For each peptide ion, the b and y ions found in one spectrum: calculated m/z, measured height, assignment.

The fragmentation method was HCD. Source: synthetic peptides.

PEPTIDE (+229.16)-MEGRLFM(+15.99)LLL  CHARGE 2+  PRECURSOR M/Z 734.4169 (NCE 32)
132.102 ... 30 "y1" / 245.186 ... 230 "y2" / 358.270 ... 20 "y3" / 361.211 ... 140 "b1" / 408.734 ... 40 "b5²⁺"
482.268 ... 120 "b6²⁺" / 490.253 ... 230 "b2" / 547.275 ... 360 "b3" / 554.315 ... 10 "y9²⁺" / 555.786 ... 220 "b7²⁺"
612.328 ... 470 "b8²⁺" / 668.870 ... 1000 "b9²⁺" / 816.460 ... 20 "b5" / 963.528 ... 20 "b6" / 978.581 ... 50 "y8"
1107.623 ... 40 "y9" / 1110.564 ... 20 "b7" / 1223.648 ... 20 "b8"

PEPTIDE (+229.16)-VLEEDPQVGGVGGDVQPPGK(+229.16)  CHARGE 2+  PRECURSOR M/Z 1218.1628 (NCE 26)
329.239 ... 60 "b1" / 376.276 ... 40 "y1" / 433.297 ... 20 "y2" / 442.323 ... 50 "b2" / 530.350 ... 60 "y3"
571.365 ... 70 "b3" / 627.403 ... 1000 "y4" / 700.408 ... 90 "b4" / 755.461 ... 70 "y5" / 810.949 ... 20 "y15²⁺"
815.435 ... 870 "b5" / 854.530 ... 160 "y6" / 969.557 ... 20 "y7" / 1026.578 ... 20 "y8" / 1040.546 ... 50 "b7"
1054.047 ... 20 "y19²⁺" / 1083.600 ... 100 "y9" / 1139.615 ... 150 "b8" / 1182.668 ... 10 "y10" / 1196.636 ... 50 "b9"
1239.689 ... 20 "y11" / 1253.657 ... 20 "b10" / 1296.711 ... 110 "y12" / 1352.726 ... 60 "b11" / 1395.779 ... 20 "y13"
1409.747 ... 10 "b12" / 1581.796 ... 40 "b14" / 1620.891 ... 130 "y15" / 1680.864 ... 10 "b15" / 1808.923 ... 70 "b16"

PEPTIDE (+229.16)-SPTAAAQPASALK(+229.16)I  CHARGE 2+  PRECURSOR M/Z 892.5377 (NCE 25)
317.202 ... 500 "b1" / 489.360 ... 190 "y2" / 515.303 ... 60 "b3" / 586.340 ... 150 "b4" / 602.444 ... 100 "y3"
657.377 ... 260 "b5" / 673.481 ... 70 "y4" / 728.414 ... 240 "b6" / 734.440 ... 360 "y13²⁺" / 760.513 ... 90 "y5"
826.990 ... 880 "b13²⁺" / 856.473 ... 800 "b7" / 928.603 ... 1000 "y7" / 1056.661 ... 230 "y8" / 1111.594 ... 40 "b10"
1127.699 ... 230 "y9" / 1182.632 ... 80 "b11" / 1198.736 ... 190 "y10" / 1269.773 ... 50 "y11" / 1295.716 ... 120 "b12"
1467.873 ... 360 "y13"

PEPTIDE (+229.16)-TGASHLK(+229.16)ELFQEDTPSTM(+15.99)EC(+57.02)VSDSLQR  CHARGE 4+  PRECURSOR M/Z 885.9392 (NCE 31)
175.119 ... 150 "y1" / 303.178 ... 70 "y2" / 331.218 ... 30 "b1" / 342.187 ... 40 "b5²⁺" / 385.241 ... 20 "b7³⁺"
398.729 ... 20 "b6²⁺" / 416.262 ... 60 "y3" / 428.255 ... 130 "b8³⁺" / 465.950 ... 100 "b9³⁺" / 482.729 ... 30 "y8²⁺"
503.294 ... 330 "y4" / 514.973 ... 70 "b10³⁺" / 546.308 ... 50 "b4" / 557.659 ... 180 "b11³⁺" / 577.358 ... 140 "b7²⁺"
600.673 ... 100 "b12³⁺" / 618.321 ... 180 "y5" / 620.768 ... 20 "y10²⁺" / 639.016 ... 410 "b13³⁺" / 641.880 ... 170 "b8²⁺"
671.292 ... 60 "y11²⁺" / 672.698 ... 300 "b14³⁺" / 683.367 ... 60 "b5" / 698.422 ... 270 "b9²⁺" / 705.049 ... 70 "b15³⁺"
705.353 ... 800 "y6" / 734.060 ... 50 "b16³⁺" / 763.335 ... 460 "y13²⁺" / 771.956 ... 300 "b10²⁺" / 796.451 ... 30 "b6"
804.421 ... 390 "y7" / 813.859 ... 60 "y14²⁺" / 816.754 ... 30 "b18³⁺" / 835.985 ... 220 "b11²⁺" / 900.506 ... 240 "b12²⁺"
913.112 ... 40 "b20³⁺" / 958.020 ... 810 "b13²⁺" / 964.452 ... 460 "y8" / 1008.544 ... 1000 "b14²⁺" / 1093.494 ... 390 "y9"
1100.586 ... 160 "b16²⁺" / 1151.110 ... 60 "b17²⁺" / 1240.530 ... 140 "y10" / 1289.149 ... 40 "b19²⁺" / 1341.577 ... 70 "y11"
1428.609 ... 70 "y12" / 1525.662 ... 90 "y13"

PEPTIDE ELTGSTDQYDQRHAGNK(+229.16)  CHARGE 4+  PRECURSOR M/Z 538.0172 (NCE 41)
243.134 ... 60 "b2" / 376.276 ... 250 "y1" / 378.222 ... 60 "y5²⁺" / 456.272 ... 110 "y6²⁺" / 490.319 ... 130 "y2"
520.302 ... 1000 "y7²⁺" / 520.929 ... 90 "y11³⁺" / 547.340 ... 420 "y3" / 577.815 ... 400 "y8²⁺" / 602.629 ... 60 "y14³⁺"
618.377 ... 220 "y4" / 659.347 ... 600 "y9²⁺" / 723.376 ... 310 "y10²⁺" / 755.436 ... 110 "y5" / 780.889 ... 330 "y11²⁺"
831.413 ... 150 "y12²⁺" / 874.929 ... 60 "y13²⁺"

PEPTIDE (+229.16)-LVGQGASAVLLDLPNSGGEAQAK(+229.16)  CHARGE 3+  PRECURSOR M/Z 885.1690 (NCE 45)
343.254 ... 700 "b1" / 376.276 ... 830 "y1" / 442.323 ... 620 "b2" / 447.313 ... 600 "y2" / 499.344 ... 320 "b3"
575.371 ... 270 "y3" / 627.403 ... 710 "b4" / 646.409 ... 370 "y4" / 684.424 ... 780 "b5" / 755.461 ... 520 "b6"
775.451 ... 90 "y5" / 832.473 ... 90 "y6" / 842.493 ... 710 "b7" / 889.494 ... 180 "y7" / 913.530 ... 1000 "b8"
976.526 ... 130 "y8" / 1012.599 ... 480 "b9" / 1090.569 ... 50 "y9" / 1125.683 ... 90 "b10" / 1187.622 ... 180 "y10"
1353.794 ... 50 "b12"

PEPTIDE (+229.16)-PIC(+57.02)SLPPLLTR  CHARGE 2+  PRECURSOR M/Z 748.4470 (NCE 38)
175.119 ... 630 "y1" / 276.167 ... 110 "y2" / 327.223 ... 50 "b1" / 389.251 ... 80 "y3" / 440.307 ... 350 "b2"
502.335 ... 20 "y4" / 599.388 ... 80 "y5" / 600.338 ... 240 "b3" / 687.370 ... 640 "b4" / 696.440 ... 730 "y6"
800.454 ... 1000 "b5" / 809.524 ... 140 "y7" / 896.556 ... 200 "y8" / 994.559 ... 20 "b7" / 1056.587 ... 300 "y9"
1107.643 ... 80 "b8" / 1169.671 ... 120 "y10" / 1220.727 ... 30 "b9" / 1321.775 ... 100 "b10"